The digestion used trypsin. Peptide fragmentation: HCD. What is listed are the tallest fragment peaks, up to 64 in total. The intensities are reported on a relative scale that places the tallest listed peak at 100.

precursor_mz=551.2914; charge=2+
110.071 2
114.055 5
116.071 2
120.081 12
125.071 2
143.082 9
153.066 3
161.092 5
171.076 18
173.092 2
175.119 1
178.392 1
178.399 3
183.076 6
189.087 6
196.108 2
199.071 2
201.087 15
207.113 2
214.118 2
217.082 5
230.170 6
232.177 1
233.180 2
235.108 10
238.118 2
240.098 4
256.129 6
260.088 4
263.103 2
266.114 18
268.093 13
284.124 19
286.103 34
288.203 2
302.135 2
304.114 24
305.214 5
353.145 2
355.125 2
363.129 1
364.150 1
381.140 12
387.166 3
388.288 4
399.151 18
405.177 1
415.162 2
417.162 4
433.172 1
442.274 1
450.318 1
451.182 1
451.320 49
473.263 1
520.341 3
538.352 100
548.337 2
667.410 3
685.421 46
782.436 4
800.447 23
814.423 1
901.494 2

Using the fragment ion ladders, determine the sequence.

The neutral mass of the precursor (m/z 551.2914, 2+) is 1100.568 Da.

Series: y; read from: C-terminus; start: water plus a proton (19.018):
y1 451.320: +432.302 = K(+304.21)
y2 538.352: +87.032 = S
y3 685.421: +147.069 = F
y4 800.447: +115.026 = D
y5 901.494: +101.047 = T
MH+ minus the last y ion: 200.08 = a mass that would fit A + E, or C + P

b ladder, read from the N-terminal end, beginning with a proton (1.007):
b1 114.055: +113.048 = A with the terminal +42.01
b2 201.087: +87.032 = S
b3 302.135: +101.048 = T
b4 417.162: +115.027 = D
MH+ - H2O - last b ion: 666.40 = an unread stretch

The peptide matched here is (ac)-ASTDFSK(tmtpro); its mass is calculated as 1100.567 Da.

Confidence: 99%
Annotation: 114.055 = b1 | 120.081 = imm. F | 161.092 = ST-CO internal | 171.076 = ST-H2O internal | 173.092 = a2 | 183.076 = b2-H2O | 189.087 = ST internal | 199.071 = TD-H2O internal | 201.087 = b2 | 207.113 = FS-CO internal | 217.082 = TD internal | 235.108 = FS internal | 263.103 = DF internal | 284.124 = b3-H2O | 286.103 = STD-H2O internal | 302.135 = b3 | 304.114 = STD internal | 305.214 = intact tag | 364.150 = TDF internal | 399.151 = b4-H2O | 417.162 = b4 | 451.182 = STDF internal | 451.320 = y1 | 520.341 = y2-H2O | 538.352 = y2 | 667.410 = y3-H2O | 685.421 = y3 | 782.436 = y4-H2O | 800.447 = y4 | 901.494 = y5